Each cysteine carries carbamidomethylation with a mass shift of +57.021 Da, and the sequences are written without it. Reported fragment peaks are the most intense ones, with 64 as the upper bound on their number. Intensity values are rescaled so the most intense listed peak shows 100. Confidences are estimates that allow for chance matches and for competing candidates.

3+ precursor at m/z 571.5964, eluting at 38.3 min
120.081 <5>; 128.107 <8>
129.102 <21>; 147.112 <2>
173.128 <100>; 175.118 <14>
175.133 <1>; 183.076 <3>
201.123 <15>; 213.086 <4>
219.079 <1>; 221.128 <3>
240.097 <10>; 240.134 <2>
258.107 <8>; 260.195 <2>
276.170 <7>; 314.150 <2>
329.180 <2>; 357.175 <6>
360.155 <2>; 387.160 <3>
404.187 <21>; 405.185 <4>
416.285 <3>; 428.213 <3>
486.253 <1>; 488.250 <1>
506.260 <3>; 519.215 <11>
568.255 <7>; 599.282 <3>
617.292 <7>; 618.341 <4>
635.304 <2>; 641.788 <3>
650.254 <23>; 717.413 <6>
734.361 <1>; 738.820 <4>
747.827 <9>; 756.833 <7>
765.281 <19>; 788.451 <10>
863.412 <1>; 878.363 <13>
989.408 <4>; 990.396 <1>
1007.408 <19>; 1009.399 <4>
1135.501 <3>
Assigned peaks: 175.118 y1 | 404.187 y3 | 519.215 y4 | 650.254 y5 | 765.281 y6 | 878.363 y7 | 1007.408 y8 | 1135.501 y9 | 568.255 y9²⁺ | 641.788 y10²⁺ | 756.833 y12²⁺ | 201.123 b2 | 387.160 y3-NH3 | 747.827 y12-H2O²⁺ | 173.128 a2 | 276.170 internal-FK | 360.155 internal-IDM | 486.253 internal-KQ(deam)ID | 506.260 internal-ETFK | 120.081 immonium F
Top candidate: SIETFKQ(deam)IDMDNDR
Est. probability: 99%
Chemical formula: C71H113N19O28S; Error: -2.9 ppm; Explained intensity: 68%; Backbone bonds with an ion: 10 of 13; Protein: Peptidyl-prolyl cis-trans isomerase FKBP7 (FKBP7, Q9Y680); Residues: 150-163; Species: Homo sapiens; Measured neutral mass: 1711.767 Da

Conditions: Sample species: Homo sapiens. Peptides were generated by digestion with trypsin. Fragment ions were generated by HCD.